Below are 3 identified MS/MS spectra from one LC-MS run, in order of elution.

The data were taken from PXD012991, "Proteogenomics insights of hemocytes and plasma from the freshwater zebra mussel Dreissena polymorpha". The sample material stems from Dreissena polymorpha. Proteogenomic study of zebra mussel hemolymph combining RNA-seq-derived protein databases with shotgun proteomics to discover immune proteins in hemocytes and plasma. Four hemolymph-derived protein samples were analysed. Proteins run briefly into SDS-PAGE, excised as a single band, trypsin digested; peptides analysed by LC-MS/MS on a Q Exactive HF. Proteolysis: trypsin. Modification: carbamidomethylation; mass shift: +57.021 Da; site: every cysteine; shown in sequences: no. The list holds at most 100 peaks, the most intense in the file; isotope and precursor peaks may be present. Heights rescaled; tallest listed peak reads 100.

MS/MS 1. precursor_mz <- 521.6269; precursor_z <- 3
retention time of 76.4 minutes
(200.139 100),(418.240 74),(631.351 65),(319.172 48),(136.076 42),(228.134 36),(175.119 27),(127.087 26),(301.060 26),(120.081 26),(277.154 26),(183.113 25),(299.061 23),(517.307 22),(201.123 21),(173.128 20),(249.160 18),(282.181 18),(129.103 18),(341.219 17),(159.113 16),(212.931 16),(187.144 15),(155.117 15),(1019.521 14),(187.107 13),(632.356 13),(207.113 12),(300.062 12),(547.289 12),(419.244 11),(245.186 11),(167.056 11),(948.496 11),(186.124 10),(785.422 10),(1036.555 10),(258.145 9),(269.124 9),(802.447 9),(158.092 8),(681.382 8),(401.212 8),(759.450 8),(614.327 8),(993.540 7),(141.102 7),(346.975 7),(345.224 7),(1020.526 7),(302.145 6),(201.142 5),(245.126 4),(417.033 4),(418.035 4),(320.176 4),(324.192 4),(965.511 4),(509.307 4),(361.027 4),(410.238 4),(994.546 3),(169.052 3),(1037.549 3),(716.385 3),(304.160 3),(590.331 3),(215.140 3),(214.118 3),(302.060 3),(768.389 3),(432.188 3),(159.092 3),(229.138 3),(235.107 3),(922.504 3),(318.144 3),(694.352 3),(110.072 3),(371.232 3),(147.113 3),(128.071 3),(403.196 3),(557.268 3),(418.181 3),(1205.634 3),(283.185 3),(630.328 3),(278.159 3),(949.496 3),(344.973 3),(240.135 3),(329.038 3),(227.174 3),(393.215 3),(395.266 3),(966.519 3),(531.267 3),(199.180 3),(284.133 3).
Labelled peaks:
175.119: y1
319.172: y3
418.240: y4
517.307: y5
631.351: y6
802.447: y7
965.511: y8
1036.555: y9
228.134: b2
341.219: b3
158.092: y1-NH3
245.126: y2-NH3
302.145: y3-NH3
401.212: y4-NH3
614.327: y6-NH3
785.422: y7-NH3
393.215: y7-NH3^2
948.496: y8-NH3
1019.521: y9-NH3
1205.634: y11-NH3
324.192: b3-NH3
410.238: b4-H2O
509.307: b5-H2O
200.139: a2
159.113: int. SV-CO
173.128: int. LS-CO
183.113: int. LS-H2O
186.124: int. NV-CO
187.107: int. SV
199.180: int. LL-CO
201.123: int. LS
207.113: int. AY-CO
214.118: int. NV
227.174: int. LL
235.107: int. AY
240.135: int. SVA-H2O
258.145: int. SVA
136.076: imm(Y)
201.142: a2+i
229.138: b2+i
320.176: y3+i
419.244: y4+i
632.356: y6+i
949.496: y8-NH3+i
966.519: y8+i
1020.526: y9-NH3+i
1037.549: y9+i
Candidates, best first:
* NLLSVAYK[+43.0058]NVVGSR: 90%
Elemental formula: C68H115N21O21
Precursor mass error: +0.8 ppm
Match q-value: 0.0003
Order not fixed by the main ion series: N1-L2, S4-V5, G12-S13

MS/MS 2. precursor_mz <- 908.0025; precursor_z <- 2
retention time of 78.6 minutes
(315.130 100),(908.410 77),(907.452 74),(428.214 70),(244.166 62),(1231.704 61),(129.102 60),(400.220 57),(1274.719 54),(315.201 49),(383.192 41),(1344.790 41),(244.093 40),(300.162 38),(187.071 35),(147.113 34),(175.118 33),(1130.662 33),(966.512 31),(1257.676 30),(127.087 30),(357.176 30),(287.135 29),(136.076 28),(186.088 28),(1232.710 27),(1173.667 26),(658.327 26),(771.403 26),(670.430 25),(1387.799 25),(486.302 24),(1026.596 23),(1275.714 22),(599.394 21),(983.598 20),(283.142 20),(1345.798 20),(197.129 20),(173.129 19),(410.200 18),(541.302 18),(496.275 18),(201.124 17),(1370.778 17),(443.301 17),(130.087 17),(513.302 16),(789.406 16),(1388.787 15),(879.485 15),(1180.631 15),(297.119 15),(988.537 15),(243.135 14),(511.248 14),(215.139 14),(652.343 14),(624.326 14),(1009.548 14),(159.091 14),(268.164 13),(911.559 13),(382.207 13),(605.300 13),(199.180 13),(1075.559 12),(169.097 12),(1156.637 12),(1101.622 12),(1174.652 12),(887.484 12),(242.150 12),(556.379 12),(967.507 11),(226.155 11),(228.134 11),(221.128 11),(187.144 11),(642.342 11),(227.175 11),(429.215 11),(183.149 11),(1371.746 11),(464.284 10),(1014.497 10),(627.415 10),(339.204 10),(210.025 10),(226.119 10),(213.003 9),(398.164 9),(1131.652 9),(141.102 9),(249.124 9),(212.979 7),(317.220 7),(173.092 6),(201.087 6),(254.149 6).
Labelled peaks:
147.113: y1
244.166: y2
315.201: y3
486.302: y4
599.394: y5
670.430: y6
911.559: y8
1026.596: y9
1173.667: y10
1274.719: y11
1387.799: y12
186.088: b3
315.130: b4
428.214: b5
541.302: b6
642.342: b7
789.406: b8
129.102: y1-H2O
130.087: y1-NH3
226.155: y2-H2O
1156.637: y10-NH3
1257.676: y11-NH3
1370.778: y12-NH3
297.119: b4-H2O
410.200: b5-H2O
624.326: b7-H2O
771.403: b8-H2O
1014.497: b10-H2O
287.135: a4
400.220: a5
513.302: a6
244.093: int. GGE
357.176: int. DQL
429.215: b5+i
1275.714: y11+i
Candidates, best first:
* AGGEILTFDQLALK[+43.0058]APK: 90%
Elemental formula: C82H135N21O25
Precursor mass error: -1.8 ppm
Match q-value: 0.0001
Order not fixed by the main ion series: A1-G3, Q10-L11

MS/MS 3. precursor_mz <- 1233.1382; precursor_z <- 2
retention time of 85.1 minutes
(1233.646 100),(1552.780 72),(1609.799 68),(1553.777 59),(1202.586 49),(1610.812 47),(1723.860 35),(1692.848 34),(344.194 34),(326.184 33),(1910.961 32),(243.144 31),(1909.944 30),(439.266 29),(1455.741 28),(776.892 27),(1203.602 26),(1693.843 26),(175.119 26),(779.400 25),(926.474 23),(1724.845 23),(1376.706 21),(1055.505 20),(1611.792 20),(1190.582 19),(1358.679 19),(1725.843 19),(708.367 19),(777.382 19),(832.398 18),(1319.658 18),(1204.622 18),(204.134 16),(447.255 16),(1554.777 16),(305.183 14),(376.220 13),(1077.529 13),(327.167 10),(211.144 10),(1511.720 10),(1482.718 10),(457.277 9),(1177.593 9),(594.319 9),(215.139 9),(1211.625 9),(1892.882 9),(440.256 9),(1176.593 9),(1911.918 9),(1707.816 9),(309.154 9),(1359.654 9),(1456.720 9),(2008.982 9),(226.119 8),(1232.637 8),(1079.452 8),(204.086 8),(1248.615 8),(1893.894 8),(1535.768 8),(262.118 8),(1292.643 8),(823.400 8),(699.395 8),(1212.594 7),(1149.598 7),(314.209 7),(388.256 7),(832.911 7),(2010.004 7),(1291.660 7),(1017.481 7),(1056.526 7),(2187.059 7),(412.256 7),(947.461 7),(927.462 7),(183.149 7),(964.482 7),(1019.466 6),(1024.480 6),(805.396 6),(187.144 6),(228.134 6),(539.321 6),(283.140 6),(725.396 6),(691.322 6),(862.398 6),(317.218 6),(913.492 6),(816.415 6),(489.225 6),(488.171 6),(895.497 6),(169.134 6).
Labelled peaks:
305.183: y3
376.220: y4
447.255: y5
594.319: y6
708.367: y7
779.400: y8
926.474: y9
1055.505: y10
1202.586: y11
1358.679: y13
1455.741: y14
1552.780: y15
776.892: y15^2
1609.799: y16
805.396: y16^2
1723.860: y17
1909.944: y18
2008.982: y19
243.144: b2
344.194: b3
457.277: b4
913.492: b8
1535.768: y15-NH3
1892.882: y18-NH3
226.119: b2-NH3
326.184: b3-H2O
327.167: b3-NH3
439.266: b4-H2O
440.256: b4-NH3
539.321: b5-NH3
725.396: b6-NH3
927.462: b17-H2O^2
187.144: int. TI-CO
215.139: int. TI
262.118: int. NF
309.154: int. GPPG
314.209: int. TIV
1553.777: y15+i
1554.777: y15+2i
1610.812: y16+i
1893.894: y18-NH3+i
1910.961: y18+i
Candidates, best first:
* AK[+43.0058]TIVWNGPPGVFEFANFAAGTK: 90%
Elemental formula: C116H169N29O31
Precursor mass error: +3.2 ppm
Order not fixed by the main ion series: A1-K2, G11-V12, G21-K23